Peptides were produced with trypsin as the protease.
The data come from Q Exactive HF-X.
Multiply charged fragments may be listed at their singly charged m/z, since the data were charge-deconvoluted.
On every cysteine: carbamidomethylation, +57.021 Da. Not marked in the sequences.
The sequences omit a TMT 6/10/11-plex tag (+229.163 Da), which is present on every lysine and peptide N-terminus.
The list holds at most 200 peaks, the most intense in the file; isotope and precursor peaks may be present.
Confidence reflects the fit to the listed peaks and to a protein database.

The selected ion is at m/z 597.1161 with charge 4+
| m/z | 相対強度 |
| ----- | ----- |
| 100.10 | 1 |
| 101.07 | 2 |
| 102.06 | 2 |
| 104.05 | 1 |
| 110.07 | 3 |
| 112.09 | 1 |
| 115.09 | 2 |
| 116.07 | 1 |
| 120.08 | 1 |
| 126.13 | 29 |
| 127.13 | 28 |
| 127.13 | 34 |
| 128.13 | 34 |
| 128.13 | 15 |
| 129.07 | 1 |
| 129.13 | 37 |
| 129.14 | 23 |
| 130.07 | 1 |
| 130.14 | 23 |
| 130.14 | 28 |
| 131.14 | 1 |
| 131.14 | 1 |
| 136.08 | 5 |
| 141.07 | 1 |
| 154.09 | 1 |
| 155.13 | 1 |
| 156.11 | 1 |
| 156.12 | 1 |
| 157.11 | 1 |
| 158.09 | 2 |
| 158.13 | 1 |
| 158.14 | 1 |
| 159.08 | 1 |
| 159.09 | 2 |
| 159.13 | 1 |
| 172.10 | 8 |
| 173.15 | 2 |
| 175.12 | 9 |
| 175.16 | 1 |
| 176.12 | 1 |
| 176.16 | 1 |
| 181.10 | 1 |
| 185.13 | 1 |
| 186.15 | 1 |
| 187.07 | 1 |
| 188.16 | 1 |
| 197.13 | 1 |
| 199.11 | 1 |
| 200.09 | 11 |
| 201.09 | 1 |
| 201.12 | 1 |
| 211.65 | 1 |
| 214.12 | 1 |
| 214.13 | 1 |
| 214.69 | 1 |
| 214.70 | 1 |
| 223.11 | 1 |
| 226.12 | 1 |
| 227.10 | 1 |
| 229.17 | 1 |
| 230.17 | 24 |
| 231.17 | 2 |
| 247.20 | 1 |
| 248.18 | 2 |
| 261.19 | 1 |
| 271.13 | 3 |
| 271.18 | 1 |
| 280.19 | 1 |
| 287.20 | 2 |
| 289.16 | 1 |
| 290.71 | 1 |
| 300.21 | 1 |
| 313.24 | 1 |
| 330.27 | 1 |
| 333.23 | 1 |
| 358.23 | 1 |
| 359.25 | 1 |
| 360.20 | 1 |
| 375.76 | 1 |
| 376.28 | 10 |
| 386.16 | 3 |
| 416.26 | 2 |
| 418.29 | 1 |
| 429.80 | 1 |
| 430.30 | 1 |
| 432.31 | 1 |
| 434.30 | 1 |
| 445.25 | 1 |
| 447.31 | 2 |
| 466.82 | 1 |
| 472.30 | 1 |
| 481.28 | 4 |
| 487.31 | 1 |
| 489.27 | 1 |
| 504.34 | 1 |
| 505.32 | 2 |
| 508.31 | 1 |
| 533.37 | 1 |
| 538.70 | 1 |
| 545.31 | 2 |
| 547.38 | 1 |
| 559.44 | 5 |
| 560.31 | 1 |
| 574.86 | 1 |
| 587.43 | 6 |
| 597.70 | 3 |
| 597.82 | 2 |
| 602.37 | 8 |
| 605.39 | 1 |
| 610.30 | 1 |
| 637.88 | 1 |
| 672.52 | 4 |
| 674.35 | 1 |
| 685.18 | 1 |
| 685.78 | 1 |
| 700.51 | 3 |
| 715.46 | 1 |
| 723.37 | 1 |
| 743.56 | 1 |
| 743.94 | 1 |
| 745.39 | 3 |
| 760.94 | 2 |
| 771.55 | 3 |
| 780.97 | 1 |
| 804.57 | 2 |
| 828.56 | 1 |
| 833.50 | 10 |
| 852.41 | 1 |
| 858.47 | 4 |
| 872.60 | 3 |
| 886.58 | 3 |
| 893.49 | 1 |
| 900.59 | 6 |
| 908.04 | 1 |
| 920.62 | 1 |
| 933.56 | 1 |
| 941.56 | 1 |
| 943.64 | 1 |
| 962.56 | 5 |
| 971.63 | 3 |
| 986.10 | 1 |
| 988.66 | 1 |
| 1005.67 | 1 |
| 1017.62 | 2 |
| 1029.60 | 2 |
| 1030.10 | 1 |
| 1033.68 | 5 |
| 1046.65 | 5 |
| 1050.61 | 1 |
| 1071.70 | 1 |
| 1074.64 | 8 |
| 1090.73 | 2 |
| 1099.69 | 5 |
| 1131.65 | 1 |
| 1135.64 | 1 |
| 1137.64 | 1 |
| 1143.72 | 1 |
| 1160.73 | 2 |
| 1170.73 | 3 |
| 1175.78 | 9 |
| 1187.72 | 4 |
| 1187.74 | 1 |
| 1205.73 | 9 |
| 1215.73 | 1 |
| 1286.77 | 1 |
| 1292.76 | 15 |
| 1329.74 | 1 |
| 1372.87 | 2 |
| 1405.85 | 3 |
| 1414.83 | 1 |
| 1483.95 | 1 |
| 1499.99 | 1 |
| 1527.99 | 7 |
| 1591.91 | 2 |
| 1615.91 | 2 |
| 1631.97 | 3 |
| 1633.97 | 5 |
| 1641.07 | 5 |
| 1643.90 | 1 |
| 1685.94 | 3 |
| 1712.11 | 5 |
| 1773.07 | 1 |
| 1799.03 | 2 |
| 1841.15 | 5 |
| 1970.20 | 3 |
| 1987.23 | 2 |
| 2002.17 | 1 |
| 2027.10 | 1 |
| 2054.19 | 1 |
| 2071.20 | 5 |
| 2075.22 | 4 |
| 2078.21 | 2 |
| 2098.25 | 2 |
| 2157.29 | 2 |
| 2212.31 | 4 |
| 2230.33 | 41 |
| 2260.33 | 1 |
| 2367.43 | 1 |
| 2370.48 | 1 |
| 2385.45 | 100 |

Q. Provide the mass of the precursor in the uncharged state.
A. 2384.435 Da, calculated as (m/z − 1.00728) × 4.

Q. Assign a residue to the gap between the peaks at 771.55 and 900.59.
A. Here the gap is 129.04, a match for glutamate (E) with its residue mass of 129.04.

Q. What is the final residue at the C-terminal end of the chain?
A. R, that is, arginine.

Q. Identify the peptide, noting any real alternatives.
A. KIAEAQAKLAEEQLR - very strong

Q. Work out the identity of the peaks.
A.
- 175.12: y1 +R
- 416.26: y3 +QL
- 545.31: y4 +E
- 674.35: y5 +E
- 745.39: y6 +A
- 858.47: y7 +L
- 1215.73: y8 +K
- 1286.77: y9 +A
- 1414.83: y10 +Q
- 1685.94: y13 +AEA
- 1799.03: y14 +I
- 587.43: b1 +K
- 700.51: b2 +I
- 771.55: b3 +A
- 900.59: b4 +E
- 971.63: b5 +A
- 1099.69: b6 +Q
- 1170.73: b7 +A
- 1527.99: b8 +K
- 1641.07: b9 +L
- 1712.11: b10 +A
- 1841.15: b11 +E
- 1970.20: b12 +E
- 2098.25: b13 +Q
- 157.11: y1-H2O
- 158.09: y1-NH3
- 271.18: y2-NH3
- 559.44: a1
- 672.52: a2
- 743.56: a3
- 872.60: a4
- 943.64: a5
- 1071.70: a6
- 1499.99: a8
- 2385.45: prec
- 101.07: Imm-Q
- 102.06: Imm-E
- 112.09: Imm-R-NH3
- 230.17: tag ion
- 126.13: reporter
- 127.13: reporter
- 127.13: reporter
- 128.13: reporter
- 128.13: reporter
- 129.13: reporter
- 129.14: reporter
- 130.14: reporter
- 130.14: reporter
- 131.14: reporter
- 131.14: reporter
- 176.12: y1 iso1
- 231.17: tag ion iso1

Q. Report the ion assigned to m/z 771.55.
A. m/z 771.55 represents b3, namely the first 3 residues (KIA), charge 1+.

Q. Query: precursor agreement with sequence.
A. Error in ppm: -0.3 (calculated m/z 597.1163).

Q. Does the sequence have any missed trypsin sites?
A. Missed cleavages: 2; C-terminal to K1 and K8.